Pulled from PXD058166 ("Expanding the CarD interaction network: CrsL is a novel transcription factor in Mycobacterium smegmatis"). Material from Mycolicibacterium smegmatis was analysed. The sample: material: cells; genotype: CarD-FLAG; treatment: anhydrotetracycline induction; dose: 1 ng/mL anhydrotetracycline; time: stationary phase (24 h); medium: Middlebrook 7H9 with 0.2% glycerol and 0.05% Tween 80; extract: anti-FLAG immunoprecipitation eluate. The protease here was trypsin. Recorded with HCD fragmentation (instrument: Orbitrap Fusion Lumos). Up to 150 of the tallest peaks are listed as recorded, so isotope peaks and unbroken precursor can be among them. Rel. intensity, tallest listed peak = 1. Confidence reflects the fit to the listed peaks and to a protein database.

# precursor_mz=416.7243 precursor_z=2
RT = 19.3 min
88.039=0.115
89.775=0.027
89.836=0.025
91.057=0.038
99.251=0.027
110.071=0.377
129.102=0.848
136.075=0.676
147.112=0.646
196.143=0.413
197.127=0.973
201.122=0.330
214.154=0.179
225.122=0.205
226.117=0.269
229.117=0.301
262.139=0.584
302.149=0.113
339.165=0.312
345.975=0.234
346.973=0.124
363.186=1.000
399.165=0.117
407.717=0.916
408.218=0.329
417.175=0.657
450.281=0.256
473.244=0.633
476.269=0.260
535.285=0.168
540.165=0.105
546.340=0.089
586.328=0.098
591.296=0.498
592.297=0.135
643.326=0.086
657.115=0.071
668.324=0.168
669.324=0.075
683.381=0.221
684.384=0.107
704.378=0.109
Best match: QLDITDK
Assignment confidence: 99%
Modified residues: none
Elemental formula: C35H61N9O14
Theoretical neutral mass: 831.4338 Da
Precursor error: +0.3 ppm
Explained intensity: 54%
Bonds covered: 6 of 6
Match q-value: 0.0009
Organism: Mycolicibacterium smegmatis
Ion assignments: 88.039 imm(D) | 129.102 y1-H2O | 147.112 y1 | 201.122 int. LD-CO | 214.154 a2 | 225.122 b2-NH3 | 229.117 int. LD | 262.139 y2 | 339.165 b3-H2O | 363.186 y3 | 407.717 p-H2O(2+) | 408.218 p-H2O(2+) iso1 | 476.269 y4 | 591.296 y5 | 592.297 y5 iso1 | 668.324 b6-H2O | 669.324 b6-H2O iso1 | 704.378 y6
Another precursor seems to contribute: KLAHLPLPNSR [z=3] - 450.281 b4 | 473.244 y4 | 586.328 y5 | 683.381 y6